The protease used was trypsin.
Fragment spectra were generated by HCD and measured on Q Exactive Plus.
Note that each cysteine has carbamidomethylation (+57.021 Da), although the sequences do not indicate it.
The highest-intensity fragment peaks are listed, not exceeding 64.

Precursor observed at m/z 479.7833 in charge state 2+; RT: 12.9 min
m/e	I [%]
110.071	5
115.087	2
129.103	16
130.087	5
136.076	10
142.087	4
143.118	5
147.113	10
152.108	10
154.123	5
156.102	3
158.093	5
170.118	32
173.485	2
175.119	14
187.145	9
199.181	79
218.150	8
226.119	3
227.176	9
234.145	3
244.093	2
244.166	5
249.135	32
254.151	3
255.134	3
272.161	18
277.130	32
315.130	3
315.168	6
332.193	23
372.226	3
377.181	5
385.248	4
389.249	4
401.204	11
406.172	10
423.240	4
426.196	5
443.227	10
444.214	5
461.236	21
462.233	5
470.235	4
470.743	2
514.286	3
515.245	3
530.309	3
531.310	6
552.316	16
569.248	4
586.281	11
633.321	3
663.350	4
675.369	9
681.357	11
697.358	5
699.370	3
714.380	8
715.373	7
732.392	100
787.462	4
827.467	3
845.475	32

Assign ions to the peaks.
147.11 → y1 +K
218.15 → y2 +A
332.19 → y3 +N
461.24 → y4 +E
675.37 → y5 +K(+86.04)
732.39 → y6 +G
845.48 → y7 +L
423.24 → y7^2+
227.18 → b2 +LL
129.10 → y1-18
130.09 → y1-17
315.17 → y3-17
443.23 → y4-18
444.21 → y4-17
714.38 → y6-18
827.47 → y7-18
199.18 → a2
244.09 → int EN
244.17 → int GK(+86.04)-28
272.16 → int GK(+86.04)
315.13 → int ENA
385.25 → int LGK(+86.04)
401.20 → int GK(+86.04)E
514.29 → int LGK(+86.04)E
515.25 → int GK(+86.04)EN

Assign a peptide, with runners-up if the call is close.
1. LLGK(+86.04)ENAK, 0.90

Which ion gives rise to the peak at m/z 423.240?
That's y7^2+ at m/z 423.240, in other words the last 7 residues (LGKENAK), charge 2+.

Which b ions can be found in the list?
b2.

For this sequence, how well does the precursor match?
By calculation the m/z is 479.7820, which means an error of +2.7 ppm.